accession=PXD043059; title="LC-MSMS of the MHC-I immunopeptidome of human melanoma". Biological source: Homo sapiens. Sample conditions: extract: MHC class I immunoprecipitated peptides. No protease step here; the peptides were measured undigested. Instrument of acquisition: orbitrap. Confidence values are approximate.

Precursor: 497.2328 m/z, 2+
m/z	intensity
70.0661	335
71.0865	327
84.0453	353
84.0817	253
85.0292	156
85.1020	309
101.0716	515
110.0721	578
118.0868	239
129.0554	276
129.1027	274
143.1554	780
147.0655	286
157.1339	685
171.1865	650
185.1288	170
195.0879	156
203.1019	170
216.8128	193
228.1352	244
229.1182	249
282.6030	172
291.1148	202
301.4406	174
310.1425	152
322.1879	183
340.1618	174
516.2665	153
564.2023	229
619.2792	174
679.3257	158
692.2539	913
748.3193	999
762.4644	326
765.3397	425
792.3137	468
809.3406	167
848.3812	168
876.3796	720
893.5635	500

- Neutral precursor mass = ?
  992.451 Da, obtained as 2 × (m/z − 1.00728).

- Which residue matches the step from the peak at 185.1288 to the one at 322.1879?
  The interval measures 137.0591 and matches histidine (H), residue mass 137.0589.

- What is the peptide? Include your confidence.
  1. ALHGHCEQV | 99%

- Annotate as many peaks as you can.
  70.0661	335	unknown
71.0865	327	unknown
84.0453	353	imm E-H2O
84.0817	253	unknown
85.0292	156	unknown
85.1020	309	unknown
101.0716	515	imm Q
110.0721	578	imm H
118.0868	239	y1+
129.0554	276	unknown
129.1027	274	unknown
143.1554	780	unknown
147.0655	286	unknown
157.1339	685	a2+
171.1865	650	unknown
185.1288	170	b2+
195.0879	156	unknown
203.1019	170	unknown
216.8128	193	unknown
228.1352	244	y2-H2O+
229.1182	249	y2-NH3+
282.6030	172	unknown
291.1148	202	unknown
301.4406	174	unknown
310.1425	152	b6++
322.1879	183	b3+
340.1618	174	unknown
516.2665	153	b5+
564.2023	229	unknown
619.2792	174	b6+
679.3257	158	unknown
692.2539	913	unknown
748.3193	999	b7+
762.4644	326	unknown
765.3397	425	unknown
792.3137	468	y7-NH3+
809.3406	167	y7+
848.3812	168	a8+
876.3796	720	b8+
893.5635	500	unknown

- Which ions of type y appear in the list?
  y1 and y7.